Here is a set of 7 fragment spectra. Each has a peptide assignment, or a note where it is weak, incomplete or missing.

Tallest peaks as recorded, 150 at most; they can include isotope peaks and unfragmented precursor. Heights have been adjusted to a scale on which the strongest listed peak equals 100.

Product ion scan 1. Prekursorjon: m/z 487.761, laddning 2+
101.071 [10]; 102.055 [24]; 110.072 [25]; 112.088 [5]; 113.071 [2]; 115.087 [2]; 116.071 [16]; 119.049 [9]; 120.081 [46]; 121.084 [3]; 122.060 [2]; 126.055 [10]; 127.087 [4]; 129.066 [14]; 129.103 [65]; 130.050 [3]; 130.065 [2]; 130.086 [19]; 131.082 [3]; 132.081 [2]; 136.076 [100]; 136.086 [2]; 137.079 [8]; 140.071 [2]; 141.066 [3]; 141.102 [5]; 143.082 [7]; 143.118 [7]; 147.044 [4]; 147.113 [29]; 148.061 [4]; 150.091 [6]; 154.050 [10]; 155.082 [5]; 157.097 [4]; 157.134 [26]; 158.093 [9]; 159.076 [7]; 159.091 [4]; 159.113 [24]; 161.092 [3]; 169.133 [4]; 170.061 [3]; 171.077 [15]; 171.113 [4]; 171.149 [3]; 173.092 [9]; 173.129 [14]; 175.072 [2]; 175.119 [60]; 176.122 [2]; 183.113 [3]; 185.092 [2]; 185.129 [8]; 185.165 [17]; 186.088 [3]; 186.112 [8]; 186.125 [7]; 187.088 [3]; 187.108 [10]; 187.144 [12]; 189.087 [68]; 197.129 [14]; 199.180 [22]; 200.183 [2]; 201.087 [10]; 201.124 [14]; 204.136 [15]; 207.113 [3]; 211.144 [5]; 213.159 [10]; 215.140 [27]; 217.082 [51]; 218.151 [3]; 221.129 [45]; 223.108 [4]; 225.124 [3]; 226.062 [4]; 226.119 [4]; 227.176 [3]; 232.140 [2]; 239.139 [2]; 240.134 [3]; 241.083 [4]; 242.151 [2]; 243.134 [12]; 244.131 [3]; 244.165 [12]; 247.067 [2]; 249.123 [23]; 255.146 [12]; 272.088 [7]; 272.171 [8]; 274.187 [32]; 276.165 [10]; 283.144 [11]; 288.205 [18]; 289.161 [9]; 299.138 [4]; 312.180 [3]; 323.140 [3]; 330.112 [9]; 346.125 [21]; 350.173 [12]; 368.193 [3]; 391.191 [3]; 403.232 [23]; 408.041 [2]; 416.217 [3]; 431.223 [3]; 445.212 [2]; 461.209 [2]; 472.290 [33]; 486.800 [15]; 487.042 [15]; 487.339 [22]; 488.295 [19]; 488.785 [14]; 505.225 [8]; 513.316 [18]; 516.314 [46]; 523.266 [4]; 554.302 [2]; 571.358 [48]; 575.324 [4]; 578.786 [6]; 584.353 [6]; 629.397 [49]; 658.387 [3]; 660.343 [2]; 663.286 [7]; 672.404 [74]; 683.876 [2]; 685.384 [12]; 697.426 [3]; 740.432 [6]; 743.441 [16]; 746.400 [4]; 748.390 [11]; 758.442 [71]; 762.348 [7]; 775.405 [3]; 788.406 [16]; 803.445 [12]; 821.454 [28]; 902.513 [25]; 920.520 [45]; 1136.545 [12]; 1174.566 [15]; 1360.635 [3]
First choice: SEEIIEVR
Confidence: 95%
Modified residues: none | Calculated mass: 973.5080 Da | Organism: Trypanosoma brucei
Peaks accounted for: 175.119 y1, 274.187 y2, 403.232 y3, 516.314 y4, 629.397 y5, 758.442 y6, 217.082 b2, 346.125 b3, 158.093 y1-NH3, 740.432 y6-H2O, 189.087 a2, 102.055 imm(E), 112.088 imm(R-NH3), 176.122 y1+i

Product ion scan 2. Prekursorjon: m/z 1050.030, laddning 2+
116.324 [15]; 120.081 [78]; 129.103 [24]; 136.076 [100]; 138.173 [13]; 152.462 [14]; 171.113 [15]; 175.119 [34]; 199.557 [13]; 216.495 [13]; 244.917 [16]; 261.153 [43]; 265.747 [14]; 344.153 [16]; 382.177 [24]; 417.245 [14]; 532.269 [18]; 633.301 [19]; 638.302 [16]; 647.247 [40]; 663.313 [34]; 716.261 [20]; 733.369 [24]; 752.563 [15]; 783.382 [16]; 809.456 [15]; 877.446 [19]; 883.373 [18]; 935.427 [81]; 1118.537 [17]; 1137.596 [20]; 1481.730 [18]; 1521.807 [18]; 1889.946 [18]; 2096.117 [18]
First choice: AVYDGLTNQFLTIMDGVNK
Confidence: 90%
Modified residues: none | Calculated mass: 2098.0405 Da | Organism: Trypanosoma brucei
Peaks accounted for: 261.153 y2, 417.245 y4, 532.269 y5, 663.313 y6, 877.446 y8, 1137.596 y10, 171.113 b2, 129.103 y1-H2O, 344.153 TNQ internal, 120.081 imm(F), 136.076 imm(Y)

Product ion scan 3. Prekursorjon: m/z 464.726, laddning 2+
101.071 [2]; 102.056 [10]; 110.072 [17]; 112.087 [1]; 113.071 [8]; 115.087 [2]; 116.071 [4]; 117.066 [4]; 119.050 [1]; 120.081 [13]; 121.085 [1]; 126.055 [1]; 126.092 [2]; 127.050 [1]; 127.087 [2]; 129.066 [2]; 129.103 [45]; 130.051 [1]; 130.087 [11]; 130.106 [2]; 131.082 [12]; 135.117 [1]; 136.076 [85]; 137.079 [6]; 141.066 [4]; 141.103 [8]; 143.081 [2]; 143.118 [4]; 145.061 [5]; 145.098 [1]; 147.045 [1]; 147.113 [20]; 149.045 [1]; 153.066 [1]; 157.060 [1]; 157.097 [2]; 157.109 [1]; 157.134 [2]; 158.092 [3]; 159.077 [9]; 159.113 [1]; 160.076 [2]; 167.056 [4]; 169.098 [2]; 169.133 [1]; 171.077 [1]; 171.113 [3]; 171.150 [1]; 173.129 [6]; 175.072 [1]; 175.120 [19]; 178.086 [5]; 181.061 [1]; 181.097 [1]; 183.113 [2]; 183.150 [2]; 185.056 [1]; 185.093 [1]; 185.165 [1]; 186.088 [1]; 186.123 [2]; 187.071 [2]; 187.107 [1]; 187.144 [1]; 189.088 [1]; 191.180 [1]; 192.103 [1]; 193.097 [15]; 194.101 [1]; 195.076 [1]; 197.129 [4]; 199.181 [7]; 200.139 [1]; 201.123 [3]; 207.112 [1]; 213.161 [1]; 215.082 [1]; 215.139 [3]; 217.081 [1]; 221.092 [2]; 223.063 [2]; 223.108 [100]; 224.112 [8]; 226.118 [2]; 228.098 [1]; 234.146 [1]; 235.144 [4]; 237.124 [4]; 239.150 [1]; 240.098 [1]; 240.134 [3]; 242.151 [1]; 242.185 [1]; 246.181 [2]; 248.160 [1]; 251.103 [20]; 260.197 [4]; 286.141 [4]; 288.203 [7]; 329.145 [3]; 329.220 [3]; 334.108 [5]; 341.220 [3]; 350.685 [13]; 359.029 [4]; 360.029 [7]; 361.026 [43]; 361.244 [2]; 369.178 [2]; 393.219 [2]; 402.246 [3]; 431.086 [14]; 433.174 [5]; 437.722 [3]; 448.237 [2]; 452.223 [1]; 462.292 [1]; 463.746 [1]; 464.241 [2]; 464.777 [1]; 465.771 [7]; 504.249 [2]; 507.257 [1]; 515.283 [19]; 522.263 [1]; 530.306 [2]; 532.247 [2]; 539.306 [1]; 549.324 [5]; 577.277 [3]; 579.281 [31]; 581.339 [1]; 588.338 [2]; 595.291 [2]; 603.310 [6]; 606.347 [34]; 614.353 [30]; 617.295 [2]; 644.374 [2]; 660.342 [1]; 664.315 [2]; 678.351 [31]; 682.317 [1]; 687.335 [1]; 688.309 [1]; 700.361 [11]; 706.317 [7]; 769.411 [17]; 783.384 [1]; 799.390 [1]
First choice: SYVGEM[+15.9949]VK
Confidence: 95%
Modified residues: oxidation on M6 | Calculated mass: 927.4372 Da | Organism: Trypanosoma brucei
Peaks accounted for: 147.113 y1, 246.181 y2, 393.219 y3, 522.263 y4, 579.281 y5, 678.351 y6, 251.103 b2, 129.103 y1-H2O, 130.087 y1-NH3, 329.220 y3-CH4SO, 504.249 y4-H2O, 515.283 y5-CH4SO, 614.353 y6-CH4SO, 660.342 y6-H2O, 223.108 a2, 286.141 VGE internal, 334.108 GEM[+15.9949] internal, 433.174 VGEM[+15.9949] internal, 102.056 imm(E), 136.076 imm(Y), 130.106 y1-H2O+i, 137.079 imm(Y)+i, 224.112 a2+i

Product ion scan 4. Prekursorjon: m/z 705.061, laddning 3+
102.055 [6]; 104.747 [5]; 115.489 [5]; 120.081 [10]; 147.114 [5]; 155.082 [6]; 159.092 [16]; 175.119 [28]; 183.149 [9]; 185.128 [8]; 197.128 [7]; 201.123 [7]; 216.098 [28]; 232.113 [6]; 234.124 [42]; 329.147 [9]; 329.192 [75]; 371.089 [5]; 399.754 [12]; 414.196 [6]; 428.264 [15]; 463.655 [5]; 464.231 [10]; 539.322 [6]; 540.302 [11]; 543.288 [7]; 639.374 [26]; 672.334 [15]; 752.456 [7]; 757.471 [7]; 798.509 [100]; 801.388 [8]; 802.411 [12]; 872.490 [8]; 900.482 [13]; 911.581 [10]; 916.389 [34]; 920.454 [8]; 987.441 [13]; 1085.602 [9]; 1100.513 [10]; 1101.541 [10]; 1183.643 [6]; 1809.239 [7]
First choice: TNILSNSAC[+57.0215]GALLPVASALLK
Confidence: 60%
Peaks accounted for: 147.114 y1, 798.509 y8, 399.754 y8^2, 911.581 y9, 216.098 b2, 539.322 PVASAL internal

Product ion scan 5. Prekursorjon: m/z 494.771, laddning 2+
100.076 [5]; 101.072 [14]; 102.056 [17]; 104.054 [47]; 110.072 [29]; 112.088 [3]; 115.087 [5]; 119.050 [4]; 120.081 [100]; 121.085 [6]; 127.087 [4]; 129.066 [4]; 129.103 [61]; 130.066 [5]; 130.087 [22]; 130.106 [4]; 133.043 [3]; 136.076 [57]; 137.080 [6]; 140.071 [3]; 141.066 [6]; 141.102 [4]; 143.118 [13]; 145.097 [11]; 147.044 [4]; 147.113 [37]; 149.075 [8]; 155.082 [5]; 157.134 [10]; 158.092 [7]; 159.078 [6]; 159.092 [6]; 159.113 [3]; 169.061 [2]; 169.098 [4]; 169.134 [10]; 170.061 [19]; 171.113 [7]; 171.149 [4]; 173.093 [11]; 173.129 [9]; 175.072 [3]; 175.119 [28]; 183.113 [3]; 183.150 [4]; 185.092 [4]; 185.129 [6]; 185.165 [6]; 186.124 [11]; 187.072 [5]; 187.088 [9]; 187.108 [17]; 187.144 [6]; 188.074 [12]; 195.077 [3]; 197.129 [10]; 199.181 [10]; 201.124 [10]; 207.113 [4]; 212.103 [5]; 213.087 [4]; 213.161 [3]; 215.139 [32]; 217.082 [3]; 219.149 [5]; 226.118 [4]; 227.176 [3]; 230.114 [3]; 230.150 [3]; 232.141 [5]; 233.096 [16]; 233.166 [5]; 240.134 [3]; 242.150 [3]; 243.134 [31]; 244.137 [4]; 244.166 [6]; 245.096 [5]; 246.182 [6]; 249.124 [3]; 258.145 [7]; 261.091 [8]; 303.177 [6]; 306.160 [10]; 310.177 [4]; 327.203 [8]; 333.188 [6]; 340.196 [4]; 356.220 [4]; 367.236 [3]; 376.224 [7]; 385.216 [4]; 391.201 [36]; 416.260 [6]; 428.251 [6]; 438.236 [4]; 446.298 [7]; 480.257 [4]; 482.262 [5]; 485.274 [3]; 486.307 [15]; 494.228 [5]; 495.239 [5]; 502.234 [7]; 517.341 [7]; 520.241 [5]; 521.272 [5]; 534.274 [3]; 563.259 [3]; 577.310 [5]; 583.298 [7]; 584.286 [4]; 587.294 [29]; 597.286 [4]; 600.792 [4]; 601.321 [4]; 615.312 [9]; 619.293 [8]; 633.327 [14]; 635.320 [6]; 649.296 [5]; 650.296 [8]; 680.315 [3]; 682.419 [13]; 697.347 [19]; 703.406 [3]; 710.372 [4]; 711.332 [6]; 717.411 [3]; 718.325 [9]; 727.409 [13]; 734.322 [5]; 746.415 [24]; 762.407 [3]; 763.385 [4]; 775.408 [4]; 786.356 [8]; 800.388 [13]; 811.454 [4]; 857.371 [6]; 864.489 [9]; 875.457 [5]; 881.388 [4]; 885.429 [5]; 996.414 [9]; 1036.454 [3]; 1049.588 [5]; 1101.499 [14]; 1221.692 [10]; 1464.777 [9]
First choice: LELLEPM[+15.9949]K
Confidence: 90%
Modified residues: oxidation on M7 | Calculated mass: 987.5311 Da | Organism: Trypanosoma brucei
Peaks accounted for: 147.113 y1, 391.201 y3, 520.241 y4, 633.327 y5, 746.415 y6, 875.457 y7, 438.236 y7^2, 243.134 b2, 356.220 b3, 129.103 y1-H2O, 130.087 y1-NH3, 230.150 y2-CH4SO, 327.203 y3-CH4SO, 502.234 y4-H2O, 615.312 y5-H2O, 682.419 y6-CH4SO, 811.454 y7-CH4SO, 215.139 a2, 102.056 imm(E), 104.054 imm(M), 130.106 y1-H2O+i, 244.137 b2+i

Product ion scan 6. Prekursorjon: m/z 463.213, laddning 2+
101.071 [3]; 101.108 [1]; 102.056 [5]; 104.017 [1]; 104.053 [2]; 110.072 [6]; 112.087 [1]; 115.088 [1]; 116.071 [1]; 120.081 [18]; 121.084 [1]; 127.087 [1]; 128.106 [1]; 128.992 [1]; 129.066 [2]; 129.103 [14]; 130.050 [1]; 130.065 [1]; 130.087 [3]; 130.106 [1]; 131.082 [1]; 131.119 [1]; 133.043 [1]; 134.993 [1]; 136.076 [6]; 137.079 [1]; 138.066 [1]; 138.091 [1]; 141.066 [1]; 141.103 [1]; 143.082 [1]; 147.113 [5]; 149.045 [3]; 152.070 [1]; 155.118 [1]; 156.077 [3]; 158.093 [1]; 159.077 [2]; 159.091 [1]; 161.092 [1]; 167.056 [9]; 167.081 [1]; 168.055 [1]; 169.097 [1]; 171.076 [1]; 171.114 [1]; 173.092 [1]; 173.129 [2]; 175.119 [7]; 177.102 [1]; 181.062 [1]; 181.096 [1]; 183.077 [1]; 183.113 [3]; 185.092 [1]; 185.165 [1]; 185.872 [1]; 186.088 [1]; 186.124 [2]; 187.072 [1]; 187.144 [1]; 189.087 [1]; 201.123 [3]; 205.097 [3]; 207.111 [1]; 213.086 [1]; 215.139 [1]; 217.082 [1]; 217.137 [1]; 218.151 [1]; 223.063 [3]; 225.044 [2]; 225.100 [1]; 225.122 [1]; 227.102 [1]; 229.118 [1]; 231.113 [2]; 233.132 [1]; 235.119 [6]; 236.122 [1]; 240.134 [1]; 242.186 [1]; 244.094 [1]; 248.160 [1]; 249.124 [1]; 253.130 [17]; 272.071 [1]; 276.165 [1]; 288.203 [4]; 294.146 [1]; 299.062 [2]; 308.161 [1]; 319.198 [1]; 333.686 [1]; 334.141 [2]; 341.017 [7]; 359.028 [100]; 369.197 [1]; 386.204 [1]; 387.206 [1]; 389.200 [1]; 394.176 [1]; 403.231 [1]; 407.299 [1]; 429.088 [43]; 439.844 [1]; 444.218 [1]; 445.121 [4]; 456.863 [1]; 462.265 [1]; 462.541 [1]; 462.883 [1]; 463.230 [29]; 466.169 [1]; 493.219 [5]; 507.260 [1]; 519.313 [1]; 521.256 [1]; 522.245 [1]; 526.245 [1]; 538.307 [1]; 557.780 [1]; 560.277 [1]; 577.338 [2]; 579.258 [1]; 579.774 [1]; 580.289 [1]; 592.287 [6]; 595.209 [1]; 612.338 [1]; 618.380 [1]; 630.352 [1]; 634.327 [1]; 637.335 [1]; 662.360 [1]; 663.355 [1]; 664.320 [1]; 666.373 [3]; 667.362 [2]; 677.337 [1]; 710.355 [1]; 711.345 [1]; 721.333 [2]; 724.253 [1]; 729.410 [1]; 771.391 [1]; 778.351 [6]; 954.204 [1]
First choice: FGEVGC[+57.0215]TR
Confidence: 85%
Modified residues: carbamidomethylation on C6 | Calculated mass: 924.4124 Da | Organism: Trypanosoma brucei
Peaks accounted for: 175.119 y1, 276.165 y2, 493.219 y4, 592.287 y5, 721.333 y6, 778.351 y7, 205.097 b2, 334.141 b3, 158.093 y1-NH3, 177.102 a2, 102.056 imm(E), 112.087 imm(R-NH3), 120.081 imm(F), 133.043 imm(C(cam)), 121.084 imm(F)+i

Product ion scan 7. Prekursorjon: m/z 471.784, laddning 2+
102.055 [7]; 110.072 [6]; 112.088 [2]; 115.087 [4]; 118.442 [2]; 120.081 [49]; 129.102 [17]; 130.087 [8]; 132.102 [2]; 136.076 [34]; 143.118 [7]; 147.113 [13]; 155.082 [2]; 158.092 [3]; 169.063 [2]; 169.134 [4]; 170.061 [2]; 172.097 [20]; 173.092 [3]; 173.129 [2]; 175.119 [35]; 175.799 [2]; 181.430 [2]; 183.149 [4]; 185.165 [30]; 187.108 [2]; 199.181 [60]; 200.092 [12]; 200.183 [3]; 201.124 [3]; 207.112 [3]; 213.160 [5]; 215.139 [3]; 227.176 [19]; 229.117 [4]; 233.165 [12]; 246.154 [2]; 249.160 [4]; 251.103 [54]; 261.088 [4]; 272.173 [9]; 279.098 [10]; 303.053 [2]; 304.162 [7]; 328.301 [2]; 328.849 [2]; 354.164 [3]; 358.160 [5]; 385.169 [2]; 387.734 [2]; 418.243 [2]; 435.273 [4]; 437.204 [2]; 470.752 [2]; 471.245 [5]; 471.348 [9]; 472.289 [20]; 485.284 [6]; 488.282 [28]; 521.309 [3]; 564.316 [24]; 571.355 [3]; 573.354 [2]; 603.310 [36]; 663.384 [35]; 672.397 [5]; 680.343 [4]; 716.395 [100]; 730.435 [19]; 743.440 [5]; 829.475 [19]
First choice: none found

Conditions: Source organism: Trypanosoma brucei. Proteins were cut into peptides with trypsin. Mass spectrometer: Q Exactive. Processing: isotope clusters collapsed and converted to charge 1; other peaks left as measured.